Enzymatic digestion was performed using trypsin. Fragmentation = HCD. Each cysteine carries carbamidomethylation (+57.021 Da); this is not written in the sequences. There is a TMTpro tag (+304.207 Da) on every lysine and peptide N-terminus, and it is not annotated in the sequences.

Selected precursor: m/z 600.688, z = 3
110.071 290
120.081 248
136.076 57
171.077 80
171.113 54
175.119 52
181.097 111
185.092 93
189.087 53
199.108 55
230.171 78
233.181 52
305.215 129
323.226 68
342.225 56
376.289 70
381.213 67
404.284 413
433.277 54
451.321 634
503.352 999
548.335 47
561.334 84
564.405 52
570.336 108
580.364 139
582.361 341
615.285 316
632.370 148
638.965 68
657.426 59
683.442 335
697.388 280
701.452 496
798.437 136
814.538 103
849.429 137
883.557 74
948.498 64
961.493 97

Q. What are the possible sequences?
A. VVPTLSTTDMK (prob. 99%)

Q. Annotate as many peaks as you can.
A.
  503.35 b(2)
  451.32 y(1)
  701.45 b(4)
  404.28 b(1)
  582.36 y(2)
  683.44 b(4)-H2O
  697.39 y(3)
  798.44 y(4)
  305.22 intact tag
  181.10 int PT-H2O
  814.54 b(5)
  171.08 int ST-H2O
  883.56 b(6)-H2O
  376.29 a(1)
  199.11 int PT
  171.11 int PT-CO
  189.09 int ST

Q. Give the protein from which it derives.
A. Nuclear factor related to kappa-B-binding protein (NFRKB, Q6P4R8), residues 235 to 245.